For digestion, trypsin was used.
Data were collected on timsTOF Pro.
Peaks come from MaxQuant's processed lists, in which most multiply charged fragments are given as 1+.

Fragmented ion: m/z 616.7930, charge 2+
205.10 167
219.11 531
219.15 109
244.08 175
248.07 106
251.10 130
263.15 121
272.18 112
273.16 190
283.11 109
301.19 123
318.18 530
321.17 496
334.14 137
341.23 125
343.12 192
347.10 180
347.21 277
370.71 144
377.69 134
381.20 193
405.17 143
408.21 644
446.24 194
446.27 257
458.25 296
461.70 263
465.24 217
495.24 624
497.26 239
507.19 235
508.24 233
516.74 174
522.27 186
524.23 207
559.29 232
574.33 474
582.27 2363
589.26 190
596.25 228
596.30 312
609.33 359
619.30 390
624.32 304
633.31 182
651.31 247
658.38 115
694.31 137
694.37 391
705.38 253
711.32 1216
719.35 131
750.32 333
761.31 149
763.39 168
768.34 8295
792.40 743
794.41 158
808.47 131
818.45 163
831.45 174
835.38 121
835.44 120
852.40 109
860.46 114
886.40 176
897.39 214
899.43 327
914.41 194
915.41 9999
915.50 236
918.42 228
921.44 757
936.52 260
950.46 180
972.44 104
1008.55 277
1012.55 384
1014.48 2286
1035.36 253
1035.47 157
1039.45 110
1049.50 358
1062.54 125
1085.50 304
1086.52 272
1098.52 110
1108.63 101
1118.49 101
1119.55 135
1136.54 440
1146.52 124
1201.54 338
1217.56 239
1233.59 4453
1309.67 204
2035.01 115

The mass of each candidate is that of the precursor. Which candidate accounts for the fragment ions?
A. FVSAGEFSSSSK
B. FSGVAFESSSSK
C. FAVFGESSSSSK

Selected: C, FAVFGESSSSSK. Count of matched b and y ions: 5 for A, 4 for B and 14 for C.

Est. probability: 0.99
Annotated peaks: 321.17: y3, 408.21: y4, 495.24: y5, 582.27: y6, 711.32: y7, 768.34: y8, 915.41: y9, 1014.48: y10, 1085.50: y11, 219.11: b2, 318.18: b3, 465.24: b4, 522.27: b5, 651.31: b6, 750.32: y8-H2O, 897.39: y9-H2O, 633.31: b6-H2O, 205.10: internal FG, 334.14: internal FGE